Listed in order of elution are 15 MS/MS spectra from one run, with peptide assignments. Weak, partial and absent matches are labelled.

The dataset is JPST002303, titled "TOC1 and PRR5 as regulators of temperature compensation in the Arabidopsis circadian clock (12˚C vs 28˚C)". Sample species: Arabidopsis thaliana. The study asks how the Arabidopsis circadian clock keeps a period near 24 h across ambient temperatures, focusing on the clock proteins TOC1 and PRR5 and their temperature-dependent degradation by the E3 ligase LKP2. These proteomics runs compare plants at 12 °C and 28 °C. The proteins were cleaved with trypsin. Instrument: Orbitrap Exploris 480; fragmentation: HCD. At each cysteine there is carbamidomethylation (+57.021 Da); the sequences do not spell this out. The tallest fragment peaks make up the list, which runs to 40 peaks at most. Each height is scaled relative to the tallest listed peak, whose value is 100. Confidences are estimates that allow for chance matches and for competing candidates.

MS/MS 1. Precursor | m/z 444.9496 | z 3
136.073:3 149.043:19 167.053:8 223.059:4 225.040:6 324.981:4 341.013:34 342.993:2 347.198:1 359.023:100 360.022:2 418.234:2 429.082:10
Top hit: unidentified
Neutral mass: 1331.827 Da

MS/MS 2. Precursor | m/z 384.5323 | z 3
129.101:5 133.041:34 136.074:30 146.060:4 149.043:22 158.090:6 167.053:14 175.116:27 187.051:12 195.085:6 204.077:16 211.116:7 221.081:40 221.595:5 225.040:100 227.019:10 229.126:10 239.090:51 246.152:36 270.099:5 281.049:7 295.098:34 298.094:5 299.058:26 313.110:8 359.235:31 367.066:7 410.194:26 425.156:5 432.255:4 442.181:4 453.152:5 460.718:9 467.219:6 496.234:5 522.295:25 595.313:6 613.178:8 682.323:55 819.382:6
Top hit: not identified
Neutral mass: 1150.575 Da

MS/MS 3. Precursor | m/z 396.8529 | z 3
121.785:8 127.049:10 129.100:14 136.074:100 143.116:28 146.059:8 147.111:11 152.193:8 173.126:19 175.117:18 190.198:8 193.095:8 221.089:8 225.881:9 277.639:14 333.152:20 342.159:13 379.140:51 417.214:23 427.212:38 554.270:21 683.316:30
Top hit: DGYGIEHQNR
Estimated probability: 0.99
Neutral mass: 1187.537 Da
Labelled peaks: 136.07 immonium Y, 427.21 y7++, 683.32 y5, 417.21 y3, 554.27 y4, 333.15 y5-H2O++, 175.12 y1, 277.64 y4++, 342.16 y5++, 193.10 GY-CO internal, 221.09 GY internal

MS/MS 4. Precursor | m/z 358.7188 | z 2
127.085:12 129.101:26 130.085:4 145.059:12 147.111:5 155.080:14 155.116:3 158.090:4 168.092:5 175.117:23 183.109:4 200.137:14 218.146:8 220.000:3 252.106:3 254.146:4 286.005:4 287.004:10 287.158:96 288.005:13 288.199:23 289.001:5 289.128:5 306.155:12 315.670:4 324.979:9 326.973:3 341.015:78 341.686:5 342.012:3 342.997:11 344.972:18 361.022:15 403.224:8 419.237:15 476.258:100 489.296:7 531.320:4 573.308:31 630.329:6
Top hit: unknown
Neutral mass: 715.423 Da

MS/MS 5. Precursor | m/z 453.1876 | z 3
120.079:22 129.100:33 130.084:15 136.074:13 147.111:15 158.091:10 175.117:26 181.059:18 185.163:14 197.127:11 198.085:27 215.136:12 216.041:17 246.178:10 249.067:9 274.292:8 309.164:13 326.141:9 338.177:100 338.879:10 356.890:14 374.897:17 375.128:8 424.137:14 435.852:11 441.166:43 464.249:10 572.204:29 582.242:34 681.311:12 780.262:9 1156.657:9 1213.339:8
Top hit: no confident match
Neutral mass: 1356.541 Da

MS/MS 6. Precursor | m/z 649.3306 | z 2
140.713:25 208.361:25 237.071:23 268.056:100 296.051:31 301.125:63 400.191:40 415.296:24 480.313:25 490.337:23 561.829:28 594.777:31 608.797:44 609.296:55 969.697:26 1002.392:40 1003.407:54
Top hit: YHVHSPESLTK
Estimated probability: 0.60
Alternative assignments: anything else (confidence 0.40)
Neutral mass: 1296.647 Da
Labelled peaks: 301.13 b2, 400.19 b3

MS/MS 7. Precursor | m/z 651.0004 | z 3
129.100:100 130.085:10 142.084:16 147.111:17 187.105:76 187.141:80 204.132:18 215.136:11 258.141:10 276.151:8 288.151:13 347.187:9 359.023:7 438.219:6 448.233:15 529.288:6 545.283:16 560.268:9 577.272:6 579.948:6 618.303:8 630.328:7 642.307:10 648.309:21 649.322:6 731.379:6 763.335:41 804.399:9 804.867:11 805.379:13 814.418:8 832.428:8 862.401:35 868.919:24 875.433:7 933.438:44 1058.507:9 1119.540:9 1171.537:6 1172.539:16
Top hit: no confident match
Neutral mass: 1949.979 Da

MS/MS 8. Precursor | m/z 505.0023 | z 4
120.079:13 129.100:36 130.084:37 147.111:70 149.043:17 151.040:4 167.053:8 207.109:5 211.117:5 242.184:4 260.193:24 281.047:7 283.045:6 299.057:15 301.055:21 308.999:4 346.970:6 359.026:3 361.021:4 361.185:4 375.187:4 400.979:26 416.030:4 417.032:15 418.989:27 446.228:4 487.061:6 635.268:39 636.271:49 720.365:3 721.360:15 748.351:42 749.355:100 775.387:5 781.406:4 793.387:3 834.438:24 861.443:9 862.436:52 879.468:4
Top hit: none found
Neutral mass: 2015.980 Da

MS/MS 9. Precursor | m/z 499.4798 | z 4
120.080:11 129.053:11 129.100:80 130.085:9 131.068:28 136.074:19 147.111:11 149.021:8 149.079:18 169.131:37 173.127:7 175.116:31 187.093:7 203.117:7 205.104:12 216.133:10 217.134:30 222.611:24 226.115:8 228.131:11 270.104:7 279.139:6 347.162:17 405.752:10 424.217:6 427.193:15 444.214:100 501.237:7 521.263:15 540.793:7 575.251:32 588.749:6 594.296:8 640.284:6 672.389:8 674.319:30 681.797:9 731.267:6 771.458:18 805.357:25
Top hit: IMNDKDEESKMVMPGDR
Estimated probability: 0.90
Neutral mass: 1993.890 Da
Labelled peaks: 444.21 y4, 575.25 y5, 175.12 y1, 674.32 y6, 217.13 a2, 805.36 y7, 222.61 y4++, 347.16 y3, 216.13 SK internal, 270.10 PGD internal

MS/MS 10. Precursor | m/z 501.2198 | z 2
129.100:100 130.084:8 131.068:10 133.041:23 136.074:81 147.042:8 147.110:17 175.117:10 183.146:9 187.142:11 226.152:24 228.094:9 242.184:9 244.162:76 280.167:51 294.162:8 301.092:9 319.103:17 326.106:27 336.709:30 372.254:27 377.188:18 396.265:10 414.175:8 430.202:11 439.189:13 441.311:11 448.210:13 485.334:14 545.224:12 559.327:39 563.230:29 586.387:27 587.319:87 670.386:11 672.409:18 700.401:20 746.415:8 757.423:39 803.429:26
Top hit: unassigned
Neutral mass: 1000.425 Da

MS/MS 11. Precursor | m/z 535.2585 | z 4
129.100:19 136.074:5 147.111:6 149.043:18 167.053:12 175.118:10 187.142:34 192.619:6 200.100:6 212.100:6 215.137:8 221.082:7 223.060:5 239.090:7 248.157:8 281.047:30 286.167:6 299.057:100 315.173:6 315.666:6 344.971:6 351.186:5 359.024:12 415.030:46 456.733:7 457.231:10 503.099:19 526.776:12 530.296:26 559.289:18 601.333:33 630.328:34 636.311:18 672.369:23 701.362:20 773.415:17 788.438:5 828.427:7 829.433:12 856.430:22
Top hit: no confident match
Neutral mass: 2137.005 Da

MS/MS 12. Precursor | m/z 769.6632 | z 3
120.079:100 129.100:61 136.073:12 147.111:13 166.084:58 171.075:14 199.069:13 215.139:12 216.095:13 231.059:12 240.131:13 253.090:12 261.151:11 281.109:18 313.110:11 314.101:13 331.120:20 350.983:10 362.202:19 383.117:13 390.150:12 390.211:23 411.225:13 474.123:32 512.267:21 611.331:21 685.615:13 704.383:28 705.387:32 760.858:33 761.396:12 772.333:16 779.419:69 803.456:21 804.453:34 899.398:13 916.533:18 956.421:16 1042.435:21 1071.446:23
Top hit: KQQEEELAKHMAEEDDDDF
Estimated probability: 0.60
Alternative assignments: anything else (confidence 0.40)
Neutral mass: 2305.968 Da
Labelled peaks: 120.08 b2-H2O++, 166.08 y1, 1071.45 b18++, 281.11 y2, 956.42 b16++, 772.33 b6, 240.13 b2-NH3
Likely also present: QSDCMIVAGTLTNK (2+), giving 147.11 y1, 216.10 b2, 261.15 y2, 331.12 b3, 704.38 y7, 803.46 y8, 916.53 y9

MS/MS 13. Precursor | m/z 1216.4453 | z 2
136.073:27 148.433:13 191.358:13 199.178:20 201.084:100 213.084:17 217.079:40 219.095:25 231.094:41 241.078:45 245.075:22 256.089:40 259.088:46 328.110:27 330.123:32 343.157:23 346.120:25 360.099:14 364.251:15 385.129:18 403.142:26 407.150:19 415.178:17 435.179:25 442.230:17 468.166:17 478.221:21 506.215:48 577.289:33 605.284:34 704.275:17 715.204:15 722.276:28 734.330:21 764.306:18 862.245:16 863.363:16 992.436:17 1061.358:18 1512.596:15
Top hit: YGVDAVEEEDDDEDETEGSEEA
Estimated probability: 0.90
Neutral mass: 2430.876 Da
Labelled peaks: 201.08 y2-H2O, 506.22 b5, 605.28 b6, 577.29 a6, 330.12 y3-H2O, 722.28 y7, 136.07 immonium Y, 328.11 DET-H2O internal, 403.14 EGSE internal, 346.12 DET internal, 219.10 y2, 435.18 b4, 343.16 GVDA internal, 478.22 a5, 734.33 b7, 704.28 y7-H2O, 992.44 b9, 415.18 DAVE internal, 863.36 b8, 360.10 EDD internal

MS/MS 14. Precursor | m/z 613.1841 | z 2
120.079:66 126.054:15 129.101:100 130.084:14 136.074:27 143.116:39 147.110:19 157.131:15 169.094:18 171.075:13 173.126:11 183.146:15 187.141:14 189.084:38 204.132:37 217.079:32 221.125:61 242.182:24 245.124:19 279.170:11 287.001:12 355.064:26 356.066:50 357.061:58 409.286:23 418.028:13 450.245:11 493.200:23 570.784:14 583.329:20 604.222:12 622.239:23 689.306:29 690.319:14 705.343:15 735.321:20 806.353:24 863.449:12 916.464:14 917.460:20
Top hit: no reliable match
Neutral mass: 1224.354 Da

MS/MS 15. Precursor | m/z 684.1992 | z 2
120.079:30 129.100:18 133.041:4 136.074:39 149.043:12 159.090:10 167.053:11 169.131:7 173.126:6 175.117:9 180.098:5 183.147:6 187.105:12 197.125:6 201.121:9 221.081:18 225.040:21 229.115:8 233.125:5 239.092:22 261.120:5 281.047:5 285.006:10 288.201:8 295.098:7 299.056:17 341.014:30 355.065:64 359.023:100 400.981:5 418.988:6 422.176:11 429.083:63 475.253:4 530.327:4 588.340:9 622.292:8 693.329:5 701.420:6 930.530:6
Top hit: no peptide assigned
Neutral mass: 1366.384 Da